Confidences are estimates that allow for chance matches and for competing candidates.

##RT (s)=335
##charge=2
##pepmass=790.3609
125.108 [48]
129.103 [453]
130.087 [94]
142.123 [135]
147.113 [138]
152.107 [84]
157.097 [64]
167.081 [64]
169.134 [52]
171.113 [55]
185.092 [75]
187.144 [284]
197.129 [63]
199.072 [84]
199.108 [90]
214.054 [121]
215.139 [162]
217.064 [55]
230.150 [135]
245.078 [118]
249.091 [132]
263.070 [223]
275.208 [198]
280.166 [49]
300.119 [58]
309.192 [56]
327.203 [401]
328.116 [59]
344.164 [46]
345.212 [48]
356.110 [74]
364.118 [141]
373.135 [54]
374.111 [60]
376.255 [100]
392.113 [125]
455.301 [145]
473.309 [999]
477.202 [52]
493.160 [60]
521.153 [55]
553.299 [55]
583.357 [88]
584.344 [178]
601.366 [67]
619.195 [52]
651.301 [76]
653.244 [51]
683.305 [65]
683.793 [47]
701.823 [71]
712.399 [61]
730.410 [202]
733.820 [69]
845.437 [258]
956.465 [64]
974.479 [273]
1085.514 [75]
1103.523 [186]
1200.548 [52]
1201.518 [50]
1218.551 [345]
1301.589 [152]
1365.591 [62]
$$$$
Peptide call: LTM(ox)DEEDEQPTKK (confident)
Mods: oxidation on M3
Elemental formula: C64H106N16O28S
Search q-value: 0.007
Order taken from the database: none
Interpreted peaks: 147.11 (y1) | 275.21 (y2) | 376.26 (y3) | 473.31 (y4) | 601.37 (y5) | 730.41 (y6) | 845.44 (y7) | 974.48 (y8) | 1103.52 (y9) | 1218.55 (y10) | 1365.59 (y11) | 733.82 (y12++) | 215.14 (b2) | 477.20 (b4) | 129.10 (y1-H2O) | 130.09 (y1-NH3) | 455.30 (y4-H2O) | 583.36 (y5-H2O) | 584.34 (y5-NH3) | 712.40 (y6-H2O) | 956.47 (y8-H2O) | 1085.51 (y9-H2O) | 1200.55 (y10-H2O) | 1201.52 (y10-NH3) | 1301.59 (y11-CH4SO) | 701.82 (y12-CH4SO++) | 197.13 (b2-H2O) | 344.16 (b3-H2O) | 187.14 (a2) | 171.11 (int(PT-CO)) | 199.11 (int(PT)) | 230.15 (int(TK)) | 245.08 (int(DE)) | 249.09 (int(TM(ox))) | 263.07 (int(M(ox)D)) | 309.19 (int(PTK-H2O)) | 327.20 (int(PTK)) | 364.12 (int(TM(ox)D)) | 373.14 (int(DEQ)) | 392.11 (int(M(ox)DE)) | 493.16 (int(TM(ox)DE)) | 521.15 (int(M(ox)DEE))

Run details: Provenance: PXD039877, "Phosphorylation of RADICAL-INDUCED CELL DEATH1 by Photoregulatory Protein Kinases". The sample is from Arabidopsis thaliana. Conditions of this sample: material: recombinant GST-RCD1 protein; treatment: in vitro kinase assay with GST-PPK4; extract: TiO2 phosphopeptide enrichment. The protease here was trypsin. The spectra come from Q Exactive HF, and fragmentation was by HCD.